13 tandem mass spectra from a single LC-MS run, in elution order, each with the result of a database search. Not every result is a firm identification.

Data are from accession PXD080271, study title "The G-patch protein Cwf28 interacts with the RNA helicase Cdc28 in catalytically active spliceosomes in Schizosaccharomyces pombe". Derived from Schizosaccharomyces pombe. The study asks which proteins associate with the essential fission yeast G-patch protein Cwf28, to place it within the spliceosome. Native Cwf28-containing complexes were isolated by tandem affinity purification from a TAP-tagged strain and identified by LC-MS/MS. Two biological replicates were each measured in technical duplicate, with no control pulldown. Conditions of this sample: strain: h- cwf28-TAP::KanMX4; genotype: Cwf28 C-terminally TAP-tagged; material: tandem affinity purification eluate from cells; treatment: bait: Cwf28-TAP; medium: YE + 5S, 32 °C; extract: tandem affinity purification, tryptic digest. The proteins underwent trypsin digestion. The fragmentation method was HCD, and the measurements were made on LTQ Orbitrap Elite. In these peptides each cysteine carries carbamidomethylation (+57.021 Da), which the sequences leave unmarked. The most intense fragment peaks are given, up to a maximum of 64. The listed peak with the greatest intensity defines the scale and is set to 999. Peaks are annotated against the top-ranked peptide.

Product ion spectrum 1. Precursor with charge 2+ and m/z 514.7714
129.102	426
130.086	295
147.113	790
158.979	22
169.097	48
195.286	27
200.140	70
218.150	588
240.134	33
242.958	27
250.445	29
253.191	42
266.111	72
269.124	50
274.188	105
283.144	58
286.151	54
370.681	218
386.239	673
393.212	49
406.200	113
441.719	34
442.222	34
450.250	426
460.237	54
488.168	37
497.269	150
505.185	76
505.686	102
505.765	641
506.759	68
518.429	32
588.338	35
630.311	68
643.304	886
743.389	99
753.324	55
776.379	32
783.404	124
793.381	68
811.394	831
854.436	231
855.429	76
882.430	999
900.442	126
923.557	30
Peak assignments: 147.113 -> y1, 218.150 -> y2, 386.239 -> y4, 630.311 -> y6, 743.389 -> y7, 450.250 -> y8^2, 286.151 -> b2, 643.304 -> b5, 370.681 -> b6^2, 811.394 -> b7, 406.200 -> b7^2, 882.430 -> b8, 441.719 -> b8^2, 129.102 -> y1-H2O, 130.086 -> y1-NH3, 200.140 -> y2-H2O, 497.269 -> y5-H2O, 269.124 -> b2-NH3, 793.381 -> b7-H2O, 854.436 -> a8, 505.765 -> precursor-H2O^2, 169.097 -> int(PA), 240.134 -> int(PAA), 442.222 -> b8^2 iso1
Leading candidate: ERLDEPAAK [0.99]

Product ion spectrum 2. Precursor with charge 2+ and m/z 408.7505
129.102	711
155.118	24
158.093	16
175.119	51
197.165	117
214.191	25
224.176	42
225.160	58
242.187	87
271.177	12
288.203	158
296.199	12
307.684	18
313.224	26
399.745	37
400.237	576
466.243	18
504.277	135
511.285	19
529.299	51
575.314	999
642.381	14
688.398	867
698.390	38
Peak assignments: 175.119 -> y1, 288.203 -> y2, 504.277 -> y4, 575.314 -> y5, 688.398 -> y6, 242.187 -> b2, 313.224 -> b3, 529.299 -> b5, 642.381 -> b6, 158.093 -> y1-NH3, 271.177 -> y2-NH3, 224.176 -> b2-H2O, 225.160 -> b2-NH3, 296.199 -> b3-NH3, 511.285 -> b5-H2O, 214.191 -> a2, 399.745 -> precursor-H2O^2, 400.237 -> precursor-NH3^2
Leading candidate: KLASELR [0.99]

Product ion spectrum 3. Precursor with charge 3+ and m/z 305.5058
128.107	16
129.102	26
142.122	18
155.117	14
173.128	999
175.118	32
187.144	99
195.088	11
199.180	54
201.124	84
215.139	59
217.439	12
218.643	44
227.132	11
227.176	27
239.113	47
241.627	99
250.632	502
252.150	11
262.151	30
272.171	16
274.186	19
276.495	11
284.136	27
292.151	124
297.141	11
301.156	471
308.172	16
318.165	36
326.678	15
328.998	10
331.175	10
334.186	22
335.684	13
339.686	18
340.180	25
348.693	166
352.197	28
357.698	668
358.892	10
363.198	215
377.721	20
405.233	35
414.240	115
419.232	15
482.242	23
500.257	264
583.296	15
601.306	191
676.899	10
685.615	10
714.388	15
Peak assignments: 175.118 -> y1, 262.151 -> y2, 363.198 -> y3, 500.257 -> y4, 250.632 -> y4^2, 601.306 -> y5, 301.156 -> y5^2, 714.388 -> y6, 357.698 -> y6^2, 414.240 -> y7^2, 276.495 -> y7^3, 201.124 -> b2, 482.242 -> y4-H2O, 241.627 -> y4-H2O^2, 583.296 -> y5-H2O, 292.151 -> y5-H2O^2, 348.693 -> y6-H2O^2, 405.233 -> y7-H2O^2, 173.128 -> a2, 187.144 -> int(LT-CO), 199.180 -> int(LL-CO), 215.139 -> int(LT), 227.176 -> int(LL), 239.113 -> int(TH), 334.186 -> int(LTH-H2O), 352.197 -> int(LTH)
Leading candidate: SLLTHTSR [0.99]

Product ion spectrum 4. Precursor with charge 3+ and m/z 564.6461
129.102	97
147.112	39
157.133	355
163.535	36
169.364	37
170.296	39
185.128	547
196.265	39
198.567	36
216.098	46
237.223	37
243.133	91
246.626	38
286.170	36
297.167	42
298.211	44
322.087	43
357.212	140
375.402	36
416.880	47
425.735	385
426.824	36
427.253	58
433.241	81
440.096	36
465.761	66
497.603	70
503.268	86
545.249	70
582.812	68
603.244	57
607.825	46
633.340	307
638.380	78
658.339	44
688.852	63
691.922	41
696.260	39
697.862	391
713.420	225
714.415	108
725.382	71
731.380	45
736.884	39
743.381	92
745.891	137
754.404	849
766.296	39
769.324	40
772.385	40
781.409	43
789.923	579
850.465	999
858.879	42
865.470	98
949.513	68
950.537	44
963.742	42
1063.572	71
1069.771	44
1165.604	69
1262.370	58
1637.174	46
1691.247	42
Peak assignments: 147.112 -> y1, 638.380 -> y5, 850.465 -> y7, 425.735 -> y7^2, 1063.572 -> y9, 582.812 -> y10^2, 633.340 -> y11^2, 697.862 -> y12^2, 754.404 -> y13^2, 503.268 -> y13^3, 789.923 -> y14^2, 185.128 -> b2, 298.211 -> b3, 427.253 -> b4, 743.381 -> b7, 129.102 -> y1-H2O, 688.852 -> y12-H2O^2, 745.891 -> y13-NH3^2, 781.409 -> y14-NH3^2, 725.382 -> b7-H2O, 157.133 -> a2, 216.098 -> int(TN), 243.133 -> int(IE)
Leading candidate: IAIETTNVPDTVYKK [0.99]

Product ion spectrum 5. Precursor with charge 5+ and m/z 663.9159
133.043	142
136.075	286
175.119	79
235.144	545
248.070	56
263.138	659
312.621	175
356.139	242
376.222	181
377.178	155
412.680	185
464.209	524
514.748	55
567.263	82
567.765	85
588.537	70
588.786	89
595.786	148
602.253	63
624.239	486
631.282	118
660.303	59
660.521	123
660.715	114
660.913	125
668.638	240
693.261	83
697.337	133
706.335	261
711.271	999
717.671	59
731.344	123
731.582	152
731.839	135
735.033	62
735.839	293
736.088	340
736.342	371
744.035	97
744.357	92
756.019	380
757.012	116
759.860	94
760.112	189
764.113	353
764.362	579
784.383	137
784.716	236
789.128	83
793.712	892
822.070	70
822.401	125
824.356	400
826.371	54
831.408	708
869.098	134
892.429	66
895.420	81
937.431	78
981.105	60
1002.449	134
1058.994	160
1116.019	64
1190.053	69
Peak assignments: 175.119 -> y1, 377.178 -> y3, 464.209 -> y4, 624.239 -> y5, 312.621 -> y5^2, 711.271 -> y6, 356.139 -> y6^2, 824.356 -> y7, 412.680 -> y7^2, 937.431 -> y8, 764.362 -> y13^2, 263.138 -> b2, 376.222 -> b3, 717.671 -> b19^3, 756.019 -> b20^3, 1190.053 -> b21^2, 793.712 -> b21^3, 831.408 -> b22^3, 869.098 -> b23^3, 693.261 -> y6-H2O, 235.144 -> a2, 248.070 -> int(SC), 133.043 -> immonium C(cam), 136.075 -> immonium Y
Leading candidate: YVLPGHEGSVNHVDFHPHQDIILSCSSDR [0.90]

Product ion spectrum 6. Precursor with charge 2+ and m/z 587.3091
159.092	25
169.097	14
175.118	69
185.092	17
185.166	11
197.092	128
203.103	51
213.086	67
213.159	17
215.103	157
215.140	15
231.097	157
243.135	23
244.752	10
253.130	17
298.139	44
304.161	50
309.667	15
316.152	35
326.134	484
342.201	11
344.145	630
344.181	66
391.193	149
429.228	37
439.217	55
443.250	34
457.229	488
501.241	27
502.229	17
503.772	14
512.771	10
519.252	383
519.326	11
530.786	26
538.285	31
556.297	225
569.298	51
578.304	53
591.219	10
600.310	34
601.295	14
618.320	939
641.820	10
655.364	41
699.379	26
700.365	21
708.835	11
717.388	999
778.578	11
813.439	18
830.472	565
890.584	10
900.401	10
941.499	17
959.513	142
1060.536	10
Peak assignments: 175.118 -> y1, 304.161 -> y2, 391.193 -> y3, 519.252 -> y4, 618.320 -> y5, 309.667 -> y5^2, 717.388 -> y6, 830.472 -> y7, 959.513 -> y8, 530.786 -> y9^2, 215.103 -> b2, 344.145 -> b3, 457.229 -> b4, 556.297 -> b5, 655.364 -> b6, 501.241 -> y4-H2O, 502.229 -> y4-NH3, 600.310 -> y5-H2O, 601.295 -> y5-NH3, 699.379 -> y6-H2O, 700.365 -> y6-NH3, 813.439 -> y7-NH3, 941.499 -> y8-H2O, 197.092 -> b2-H2O, 326.134 -> b3-H2O, 439.217 -> b4-H2O, 538.285 -> b5-H2O, 316.152 -> a3, 578.304 -> precursor-H2O^2, 185.166 -> int(LV-CO), 203.103 -> int(TE-CO), 213.086 -> int(TE-H2O), 213.159 -> int(LV), 215.140 -> int(EL-CO), 231.097 -> int(TE), 243.135 -> int(EL), 342.201 -> int(ELV), 344.181 -> int(TEL), 443.250 -> int(TELV)
Leading candidate: (ac)-ATELVVQSER [0.99]

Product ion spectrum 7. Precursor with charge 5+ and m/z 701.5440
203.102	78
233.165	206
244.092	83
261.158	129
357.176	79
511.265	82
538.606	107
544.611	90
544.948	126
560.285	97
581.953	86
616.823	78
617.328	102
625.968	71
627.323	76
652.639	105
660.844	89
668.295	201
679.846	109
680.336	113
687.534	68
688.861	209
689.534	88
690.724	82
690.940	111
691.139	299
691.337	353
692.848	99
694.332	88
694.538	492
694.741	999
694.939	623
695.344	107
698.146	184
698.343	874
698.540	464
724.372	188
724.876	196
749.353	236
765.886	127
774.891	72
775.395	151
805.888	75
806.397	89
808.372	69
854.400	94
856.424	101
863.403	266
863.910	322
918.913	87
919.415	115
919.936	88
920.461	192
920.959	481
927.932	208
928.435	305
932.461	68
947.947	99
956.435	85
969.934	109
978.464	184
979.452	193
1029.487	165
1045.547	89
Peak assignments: 808.372 -> y7, 627.323 -> y11^2, 749.353 -> y13^2, 805.888 -> y14^2, 863.403 -> y15^2, 927.932 -> y16^2, 978.464 -> y17^2, 652.639 -> y17^3, 560.285 -> b10^2, 616.823 -> b11^2, 688.861 -> b13^2, 724.372 -> b14^2, 774.891 -> b15^2, 854.400 -> y15-H2O^2, 918.913 -> y16-H2O^2, 919.415 -> y16-NH3^2, 969.934 -> y17-NH3^2, 679.846 -> b13-H2O^2, 680.336 -> b13-NH3^2, 765.886 -> b15-H2O^2, 698.146 -> precursor-NH3^5, 617.328 -> b11^2 iso1, 724.876 -> b14^2 iso1, 863.910 -> y15^2 iso1, 928.435 -> y16^2 iso1
Leading candidate: HTFIANLHNALSGATTEDLDEAVKFSEQSETK [0.90]

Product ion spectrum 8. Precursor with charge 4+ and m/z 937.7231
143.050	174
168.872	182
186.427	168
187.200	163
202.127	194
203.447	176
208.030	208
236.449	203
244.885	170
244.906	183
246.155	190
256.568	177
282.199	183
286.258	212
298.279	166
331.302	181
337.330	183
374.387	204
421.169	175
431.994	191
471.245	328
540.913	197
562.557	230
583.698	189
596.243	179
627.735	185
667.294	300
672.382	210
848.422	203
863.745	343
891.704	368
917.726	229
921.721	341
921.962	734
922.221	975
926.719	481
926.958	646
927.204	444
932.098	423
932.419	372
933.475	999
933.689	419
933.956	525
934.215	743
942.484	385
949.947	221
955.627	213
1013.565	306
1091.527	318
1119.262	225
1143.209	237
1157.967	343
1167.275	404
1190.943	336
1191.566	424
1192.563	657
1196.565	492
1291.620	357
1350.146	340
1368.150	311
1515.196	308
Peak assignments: 672.382 -> y5, 1013.565 -> y8, 942.484 -> y16^2, 1291.620 -> b11, 1196.565 -> b22^2, 1368.150 -> b25^2, 921.721 -> precursor-CH4SO^4, 933.475 -> precursor-NH3^4
Leading candidate: DAFDVNQRPTFLGM(ox)GAKPVDSELTELDIWKNPK [0.60]; or something unlisted [0.40]

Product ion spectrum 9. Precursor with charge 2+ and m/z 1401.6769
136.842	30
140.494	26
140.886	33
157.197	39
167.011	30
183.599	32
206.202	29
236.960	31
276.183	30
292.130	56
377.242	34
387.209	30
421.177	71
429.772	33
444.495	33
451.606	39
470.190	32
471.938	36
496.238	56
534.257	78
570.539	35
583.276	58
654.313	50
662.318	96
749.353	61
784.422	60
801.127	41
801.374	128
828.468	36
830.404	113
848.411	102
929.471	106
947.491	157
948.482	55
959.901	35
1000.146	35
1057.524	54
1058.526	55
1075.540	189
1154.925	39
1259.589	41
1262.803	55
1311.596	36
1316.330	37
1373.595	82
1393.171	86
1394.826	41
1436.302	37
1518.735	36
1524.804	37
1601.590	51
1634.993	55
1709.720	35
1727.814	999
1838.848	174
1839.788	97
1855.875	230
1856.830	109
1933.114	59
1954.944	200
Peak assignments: 496.238 -> y4, 583.276 -> y5, 654.313 -> y6, 801.374 -> y7, 1373.595 -> y13, 1727.814 -> y17, 1855.875 -> y18, 1954.944 -> y19, 292.130 -> b2, 421.177 -> b3, 534.257 -> b4, 662.318 -> b5, 749.353 -> b6, 848.411 -> b7, 947.491 -> b8, 1075.540 -> b9, 1838.848 -> y18-NH3, 830.404 -> b7-H2O, 929.471 -> b8-H2O, 1057.524 -> b9-H2O, 1058.526 -> b9-NH3, 1393.171 -> precursor-NH3^2
Leading candidate: YQELQSVVQPGSLDSEAGIFASSFDK [0.99]

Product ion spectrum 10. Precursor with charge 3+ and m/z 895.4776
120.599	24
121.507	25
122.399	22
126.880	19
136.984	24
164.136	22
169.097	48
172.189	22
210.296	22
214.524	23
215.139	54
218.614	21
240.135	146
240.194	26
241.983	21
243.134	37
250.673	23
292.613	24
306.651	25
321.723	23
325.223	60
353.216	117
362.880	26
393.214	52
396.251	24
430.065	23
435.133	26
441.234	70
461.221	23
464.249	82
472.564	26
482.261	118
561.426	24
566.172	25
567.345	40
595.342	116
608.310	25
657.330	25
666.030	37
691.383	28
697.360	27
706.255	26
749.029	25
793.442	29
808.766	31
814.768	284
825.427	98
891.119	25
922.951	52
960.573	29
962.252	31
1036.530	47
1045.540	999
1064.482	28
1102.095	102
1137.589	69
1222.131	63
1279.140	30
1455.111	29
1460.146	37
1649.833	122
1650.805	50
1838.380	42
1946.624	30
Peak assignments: 1649.833 -> y15, 825.427 -> y15^2, 1045.540 -> y19^2, 1102.095 -> y20^2, 1137.589 -> y21^2, 814.768 -> y23^3, 243.134 -> b2, 482.261 -> b5, 595.342 -> b6, 793.442 -> b8, 1036.530 -> y19-H2O^2, 393.214 -> b4-H2O, 464.249 -> b5-H2O, 215.139 -> a2, 567.345 -> a6, 169.097 -> int(PA), 240.135 -> int(PAA), 353.216 -> int(LPAA), 441.234 -> int(LPTE)
Leading candidate: ELPAALPTEIPGVGDLAFFKQEDVK [0.90]

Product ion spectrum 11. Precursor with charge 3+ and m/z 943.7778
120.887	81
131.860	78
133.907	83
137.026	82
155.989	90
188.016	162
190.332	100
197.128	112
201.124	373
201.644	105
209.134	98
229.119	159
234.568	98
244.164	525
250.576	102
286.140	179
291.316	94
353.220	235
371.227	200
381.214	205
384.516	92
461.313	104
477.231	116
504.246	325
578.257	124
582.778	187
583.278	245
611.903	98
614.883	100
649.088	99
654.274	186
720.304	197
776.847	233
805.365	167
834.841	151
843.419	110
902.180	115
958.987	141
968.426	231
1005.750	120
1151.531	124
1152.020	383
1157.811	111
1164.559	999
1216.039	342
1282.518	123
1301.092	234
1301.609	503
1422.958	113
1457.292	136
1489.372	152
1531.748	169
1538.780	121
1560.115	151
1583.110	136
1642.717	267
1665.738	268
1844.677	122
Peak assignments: 504.246 -> y4, 805.365 -> y7, 968.426 -> y8, 1164.559 -> y10, 582.778 -> y10^2, 1151.531 -> y19^2, 1216.039 -> y20^2, 1301.092 -> y22^2, 229.119 -> b2, 286.140 -> b3, 720.304 -> b12^2, 776.847 -> b13^2, 1665.738 -> b14, 381.214 -> b4-H2O, 201.124 -> a2, 583.278 -> y10^2 iso1
Leading candidate: EVGIEFMDMYSHLIPVYSVDPMEK [0.90]

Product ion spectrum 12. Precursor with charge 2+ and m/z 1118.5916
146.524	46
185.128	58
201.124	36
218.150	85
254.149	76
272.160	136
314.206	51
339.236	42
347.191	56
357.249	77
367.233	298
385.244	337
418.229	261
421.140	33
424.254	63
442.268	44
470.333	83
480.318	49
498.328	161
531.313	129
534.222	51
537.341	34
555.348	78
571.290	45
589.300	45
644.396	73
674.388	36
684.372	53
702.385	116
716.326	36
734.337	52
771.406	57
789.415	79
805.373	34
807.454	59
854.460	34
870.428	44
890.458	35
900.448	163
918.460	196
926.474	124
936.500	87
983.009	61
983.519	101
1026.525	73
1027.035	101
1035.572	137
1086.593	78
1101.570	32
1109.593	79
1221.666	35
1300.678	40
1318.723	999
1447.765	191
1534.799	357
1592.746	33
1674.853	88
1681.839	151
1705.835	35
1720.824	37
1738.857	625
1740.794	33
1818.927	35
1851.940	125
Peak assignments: 218.150 -> y2, 347.191 -> y3, 418.229 -> y4, 531.313 -> y5, 644.396 -> y6, 807.454 -> y7, 936.500 -> y8, 1035.572 -> y9, 1221.666 -> y11, 1318.723 -> y12, 1447.765 -> y13, 1534.799 -> y14, 1681.839 -> y15, 1738.857 -> y16, 1851.940 -> y17, 926.474 -> y17^2, 983.009 -> y18^2, 1026.525 -> y19^2, 185.128 -> b2, 272.160 -> b3, 385.244 -> b4, 498.328 -> b5, 555.348 -> b6, 702.385 -> b7, 789.415 -> b8, 918.460 -> b9, 1300.678 -> b13, 201.124 -> y2-NH3, 1674.853 -> y16-CH4SO, 254.149 -> b3-H2O, 367.233 -> b4-H2O, 480.318 -> b5-H2O, 537.341 -> b6-H2O, 684.372 -> b7-H2O, 771.406 -> b8-H2O, 854.460 -> b9-CH4SO, 900.448 -> b9-H2O, 357.249 -> a4, 470.333 -> a5, 674.388 -> a7, 890.458 -> a9, 1086.593 -> precursor-CH4SO^2, 1109.593 -> precursor-H2O^2, 314.206 -> int(ISL), 421.140 -> int(GM(ox)SE), 983.519 -> y18^2 iso1, 1027.035 -> y19^2 iso1
Leading candidate: AISLLGM(ox)SEPSVVEYLIAEAK [0.99]

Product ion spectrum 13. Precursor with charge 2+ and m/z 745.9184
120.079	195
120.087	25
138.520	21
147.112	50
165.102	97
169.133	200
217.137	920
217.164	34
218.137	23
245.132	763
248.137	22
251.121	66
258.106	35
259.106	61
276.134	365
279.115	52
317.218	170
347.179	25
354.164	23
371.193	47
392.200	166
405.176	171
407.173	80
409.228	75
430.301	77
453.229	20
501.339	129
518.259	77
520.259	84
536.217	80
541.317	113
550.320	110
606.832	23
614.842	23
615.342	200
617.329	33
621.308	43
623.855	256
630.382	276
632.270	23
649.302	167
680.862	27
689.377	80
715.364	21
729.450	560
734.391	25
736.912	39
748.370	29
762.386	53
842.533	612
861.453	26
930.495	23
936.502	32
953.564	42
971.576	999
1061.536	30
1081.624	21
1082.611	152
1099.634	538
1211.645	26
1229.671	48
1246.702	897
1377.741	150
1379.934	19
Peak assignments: 147.112 -> y1, 317.218 -> y3, 430.301 -> y4, 501.339 -> y5, 630.382 -> y6, 729.450 -> y7, 842.533 -> y8, 971.576 -> y9, 1099.634 -> y10, 550.320 -> y10^2, 1246.702 -> y11, 623.855 -> y11^2, 1377.741 -> y12, 689.377 -> y12^2, 245.132 -> b2, 392.200 -> b3, 520.259 -> b4, 649.302 -> b5, 762.386 -> b6, 861.453 -> b7, 1061.536 -> b9, 953.564 -> y9-H2O, 1081.624 -> y10-H2O, 1082.611 -> y10-NH3, 541.317 -> y10-H2O^2, 1229.671 -> y11-NH3, 615.342 -> y11-NH3^2, 680.862 -> y12-NH3^2, 632.270 -> b5-NH3, 217.137 -> a2, 621.308 -> a5, 734.391 -> a6, 736.912 -> precursor-H2O^2, 251.121 -> int(MF-CO), 276.134 -> int(FQ), 279.115 -> int(MF), 371.193 -> int(QEI), 405.176 -> int(FQE), 407.173 -> int(MFQ), 518.259 -> int(FQEI), 536.217 -> int(MFQE), 120.079 -> immonium F
Leading candidate: IMFQEIVEALGLK [0.99]